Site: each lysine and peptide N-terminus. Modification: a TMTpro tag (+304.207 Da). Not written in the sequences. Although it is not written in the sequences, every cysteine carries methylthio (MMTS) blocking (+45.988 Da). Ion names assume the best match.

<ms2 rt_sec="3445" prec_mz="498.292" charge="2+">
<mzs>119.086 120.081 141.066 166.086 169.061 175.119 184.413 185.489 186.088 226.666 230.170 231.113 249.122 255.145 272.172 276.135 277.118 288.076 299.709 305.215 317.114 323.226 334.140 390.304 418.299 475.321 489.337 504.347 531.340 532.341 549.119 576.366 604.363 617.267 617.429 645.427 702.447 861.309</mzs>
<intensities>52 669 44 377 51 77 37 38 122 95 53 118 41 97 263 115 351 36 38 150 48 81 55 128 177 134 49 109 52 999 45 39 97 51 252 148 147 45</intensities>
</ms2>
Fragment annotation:
y1 +F 166.086
b1 +L 418.299
b2 +G 475.321
b3 +G 532.341
b4 +I 645.427
b5 +G 702.447
y2-H2O 276.135
y2-NH3 277.118
y3-NH3 334.140
a1 390.304
a3 504.347
a4 617.429
internal GQ 186.088
imm(F) 120.081
tag ion 305.215
Ranked matches:
1. LGGIGQF (99%)
Modified residues: only the fixed ones
Formula: C40[13C]7H75N9[15N]2O12
Calculated monoisotopic mass: 994.5772 Da
Share of listed intensity explained: 72%
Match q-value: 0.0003
Protein match: ATP-dependent RNA helicase A (DHX9, Q08211)
Location: 810-816
Order taken from the database: none

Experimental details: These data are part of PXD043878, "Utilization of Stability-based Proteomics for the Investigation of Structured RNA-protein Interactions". The sample is from Homo sapiens. Sample details: strain: LNCaP; material: nuclear lysate. The sample was digested using trypsin. Instrument: Orbitrap Exploris 480; fragmentation: HCD.